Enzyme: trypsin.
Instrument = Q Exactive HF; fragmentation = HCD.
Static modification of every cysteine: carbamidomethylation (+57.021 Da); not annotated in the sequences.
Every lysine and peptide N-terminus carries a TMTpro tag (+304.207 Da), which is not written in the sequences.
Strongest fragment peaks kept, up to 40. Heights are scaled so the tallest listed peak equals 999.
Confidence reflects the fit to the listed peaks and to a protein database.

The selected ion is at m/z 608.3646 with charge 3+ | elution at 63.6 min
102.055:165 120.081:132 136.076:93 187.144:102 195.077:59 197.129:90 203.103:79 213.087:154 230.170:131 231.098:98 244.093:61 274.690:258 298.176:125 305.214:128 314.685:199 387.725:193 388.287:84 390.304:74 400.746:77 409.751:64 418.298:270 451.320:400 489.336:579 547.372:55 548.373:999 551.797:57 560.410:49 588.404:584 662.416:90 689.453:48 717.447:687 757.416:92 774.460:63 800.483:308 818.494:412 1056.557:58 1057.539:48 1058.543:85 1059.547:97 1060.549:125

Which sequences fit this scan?
1) LAVETLTENPK (99%)

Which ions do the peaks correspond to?
immonium E 102.055, ET-CO internal 203.103, ET-H2O internal 213.087, ET internal 231.098, EN internal 244.093, y2²⁺ 274.690, whole tag 305.214, a1 390.304, b1 418.298, y1 451.320, b2 489.336, y2 548.373, a3 560.410, b3 588.404, y3 662.416, a4 689.453, b4 717.447, b5-H2O 800.483, b5 818.494

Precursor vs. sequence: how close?
The expected m/z is 608.3638, making the error +1.2 ppm.

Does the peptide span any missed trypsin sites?
None were missed.

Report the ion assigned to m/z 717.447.
The signal at m/z 717.447 is annotated b4: the first 4 residues (LAVE), charge 1+.